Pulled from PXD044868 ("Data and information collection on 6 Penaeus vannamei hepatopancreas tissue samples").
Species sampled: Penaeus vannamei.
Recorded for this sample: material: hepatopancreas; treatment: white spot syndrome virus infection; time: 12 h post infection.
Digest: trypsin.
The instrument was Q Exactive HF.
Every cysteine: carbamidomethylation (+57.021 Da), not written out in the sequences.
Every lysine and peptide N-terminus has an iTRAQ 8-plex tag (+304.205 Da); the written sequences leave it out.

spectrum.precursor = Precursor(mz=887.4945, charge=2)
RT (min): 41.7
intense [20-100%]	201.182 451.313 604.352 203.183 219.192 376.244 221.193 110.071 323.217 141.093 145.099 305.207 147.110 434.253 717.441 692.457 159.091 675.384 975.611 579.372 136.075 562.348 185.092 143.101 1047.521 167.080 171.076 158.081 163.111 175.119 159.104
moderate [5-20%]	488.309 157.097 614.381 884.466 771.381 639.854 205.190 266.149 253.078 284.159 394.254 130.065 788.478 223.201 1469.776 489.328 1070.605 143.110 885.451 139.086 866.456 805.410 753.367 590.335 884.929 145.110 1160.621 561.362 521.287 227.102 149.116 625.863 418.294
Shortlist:
1. ESYSIYIYK, 99%
Modified residues: only the fixed ones; Molecular formula: C70[13C]14H128N16[15N]2O23; Calculated mass: 1772.9810 Da; Bonds covered: 7 of 8; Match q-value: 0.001; Observed mass: 1772.974 Da; Order not shown by the fragments: Y3-S4
Matched peaks: 451.31 (y1) | 614.38 (y2) | 434.25 (b1) | 521.29 (b2) | 771.38 (b4) | 884.47 (b5) | 1047.52 (b6) | 1160.62 (b7) | 753.37 (b4-18) | 866.46 (b5-18) | 136.08 (imm. Y)